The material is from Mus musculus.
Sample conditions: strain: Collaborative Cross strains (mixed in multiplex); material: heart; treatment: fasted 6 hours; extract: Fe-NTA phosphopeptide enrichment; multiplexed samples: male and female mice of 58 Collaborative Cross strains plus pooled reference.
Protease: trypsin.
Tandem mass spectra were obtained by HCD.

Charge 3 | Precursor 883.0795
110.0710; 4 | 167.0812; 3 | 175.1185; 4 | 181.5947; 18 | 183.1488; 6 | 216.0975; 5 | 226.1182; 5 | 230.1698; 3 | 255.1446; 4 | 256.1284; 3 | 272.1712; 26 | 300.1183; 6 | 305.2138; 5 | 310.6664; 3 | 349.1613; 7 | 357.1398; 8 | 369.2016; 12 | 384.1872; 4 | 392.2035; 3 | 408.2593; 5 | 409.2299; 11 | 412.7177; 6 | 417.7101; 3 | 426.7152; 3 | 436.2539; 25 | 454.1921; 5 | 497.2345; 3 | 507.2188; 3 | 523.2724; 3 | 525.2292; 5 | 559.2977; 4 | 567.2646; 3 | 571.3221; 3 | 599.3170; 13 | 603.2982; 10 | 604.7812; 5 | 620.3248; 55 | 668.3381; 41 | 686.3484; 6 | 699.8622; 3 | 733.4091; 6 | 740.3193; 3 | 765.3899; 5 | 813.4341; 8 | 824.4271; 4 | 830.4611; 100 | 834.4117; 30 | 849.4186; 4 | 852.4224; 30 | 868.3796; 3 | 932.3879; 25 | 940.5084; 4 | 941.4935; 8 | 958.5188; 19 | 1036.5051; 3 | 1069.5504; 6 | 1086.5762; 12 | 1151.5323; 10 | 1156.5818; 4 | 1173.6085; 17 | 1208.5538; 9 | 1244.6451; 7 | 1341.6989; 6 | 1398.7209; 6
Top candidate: [TMTpro]-MYS[Phospho]PSPSDGPASQQPLPNHPR - moderate, 75%; alternatively [TMTpro]-MYSPS[Phospho]PSDGPASQQPLPNHPR - very weak, 20%
The doubt is over which residue is modified.
From protein: Protein transport protein Sec16A (Sec16a, E9QAT4)
Taxon: Mus musculus
Interpreted peaks for the leading candidate: y7 (830.4611), y5 (620.3248), b3-H3PO4 (668.3381), b5-H3PO4 (852.4224), y2 (272.1712), b5-H2O (932.3879), b1 (436.2539), y8 (958.5188), y10 (1173.6085), b2 (599.3170), y9 (1086.5762), y3 (409.2299), b8-H3PO4 (1151.5323), y5-NH3 (603.2982), b9-H3PO4 (1208.5538), y8-NH3 (941.4935), int(PSDG) (357.1398), y7-NH3 (813.4341), int(PNH) (349.1613), y11 (1244.6451), y12 (1341.6989), y13 (1398.7209), int(PSD) (300.1183), y6 (733.4091), y9-NH3 (1069.5504), b4-H3PO4 (765.3899), int(PSDGPA) (525.2292), int(PSDGP) (454.1921), int(SQ) (216.0975), whole tag (305.2138), int(QP) (226.1182), a1 (408.2593), y1 (175.1185), y16++ (849.4186), int(PASQ) (384.1872), y2-NH3 (255.1446), imm H (110.0710), int(PLPNH) (559.2977), y10-NH3 (1156.5818), y3-NH3 (392.2035), y4 (523.2724), a2 (571.3221), y13++ (699.8622), y5++ (310.6664), int(PAS) (256.1284), b7-H3PO4 (1036.5051)